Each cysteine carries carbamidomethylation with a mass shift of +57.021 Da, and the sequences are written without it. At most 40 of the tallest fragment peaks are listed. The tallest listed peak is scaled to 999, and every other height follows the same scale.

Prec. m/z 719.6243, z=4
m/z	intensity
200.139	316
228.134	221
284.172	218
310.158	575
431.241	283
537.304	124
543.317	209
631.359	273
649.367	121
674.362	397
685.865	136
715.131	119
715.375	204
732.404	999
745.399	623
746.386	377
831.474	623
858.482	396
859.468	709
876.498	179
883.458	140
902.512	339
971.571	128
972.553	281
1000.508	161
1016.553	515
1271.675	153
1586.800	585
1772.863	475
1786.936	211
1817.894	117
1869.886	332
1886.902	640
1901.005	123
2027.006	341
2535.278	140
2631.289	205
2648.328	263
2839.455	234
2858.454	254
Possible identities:
1) QVIVDHALINGESEK[+226.0776]NAVTSIFHK | 0.90
Precursor error: -0.6 ppm
Backbone bonds with an ion: 14 of 23
Neutral mass: 2874.468 Da
Stretches of unproven order: Q1-V2, V4-L8, G11-E12, S13-E14, S20-I21, H23-K24
Peak assignments: a2+ at 200.139 | b2+ at 228.134 | y2+ at 284.172 | y3+ at 431.241 | b5-H2O+ at 537.304 | y5+ at 631.359 | b6-H2O+ at 674.362 | y10++ at 685.865 | precursor-H2O++++ at 715.131 | y6+ at 732.404 | b7-H2O+ at 745.399 | b7-NH3+ at 746.386 | y7+ at 831.474 | b8-H2O+ at 858.482 | b8-NH3+ at 859.468 | b8+ at 876.498 | y22+++ at 883.458 | y8+ at 902.512 | b9-H2O+ at 971.571 | b9-NH3+ at 972.553 | y16++ at 1000.508 | y9+ at 1016.553 | b12-H2O+ at 1271.675 | y12+ at 1586.800 | y14+ at 1772.863 | y15-NH3+ at 1869.886 | y15+ at 1886.902 | b17-H2O+ at 2027.006 | y21+ at 2535.278 | y22+ at 2648.328

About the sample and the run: Source organism: Arabidopsis thaliana. The sample: strain: Col-0; material: root; treatment: biotin 150 µM, 1 h; extract: streptavidin pull-down of biotinylated proteins. Protease for the digest: trypsin. The measurements were made on Q Exactive HF. Processing: isotope clusters collapsed and converted to charge 1; other peaks left as measured.